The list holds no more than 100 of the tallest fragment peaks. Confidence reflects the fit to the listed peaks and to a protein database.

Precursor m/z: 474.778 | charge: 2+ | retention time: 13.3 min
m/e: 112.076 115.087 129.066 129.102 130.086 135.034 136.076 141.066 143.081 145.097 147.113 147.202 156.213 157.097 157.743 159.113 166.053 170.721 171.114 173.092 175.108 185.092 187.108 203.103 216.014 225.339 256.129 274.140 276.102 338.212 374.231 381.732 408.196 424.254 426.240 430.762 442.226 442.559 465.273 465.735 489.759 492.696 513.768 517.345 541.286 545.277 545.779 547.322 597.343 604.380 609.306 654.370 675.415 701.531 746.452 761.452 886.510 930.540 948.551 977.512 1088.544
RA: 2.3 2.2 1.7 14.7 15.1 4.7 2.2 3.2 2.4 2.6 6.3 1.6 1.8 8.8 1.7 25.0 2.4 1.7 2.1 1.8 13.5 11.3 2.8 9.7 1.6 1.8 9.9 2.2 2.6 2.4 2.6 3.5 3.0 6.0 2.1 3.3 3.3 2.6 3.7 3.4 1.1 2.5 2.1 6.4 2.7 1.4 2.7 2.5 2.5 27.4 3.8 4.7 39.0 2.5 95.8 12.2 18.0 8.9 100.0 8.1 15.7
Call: TTAASIRTK, 0.99
Theoretical neutral mass: 947.5400 Da
Share of listed intensity explained: 66%
Cleavages seen: 6 of 8
Explained peaks:
* 147.11 = y1
* 517.35 = y4
* 604.38 = y5
* 675.42 = y6
* 338.21 = y6(2+)
* 746.45 = y7
* 424.25 = y8(2+)
* 203.10 = b2
* 274.14 = b3
* 129.10 = y1-18
* 130.09 = y1-17
* 185.09 = b2-18
* 256.13 = b3-18
* 175.11 = a2
* 948.55 = precursor
* 115.09 = internal AA-28
* 143.08 = internal AA
* 145.10 = internal TA-28
* 173.09 = internal TA

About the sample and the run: Sample source (organism): Homo sapiens. Digestion enzyme: none used. Instrument: Orbitrap Ascend.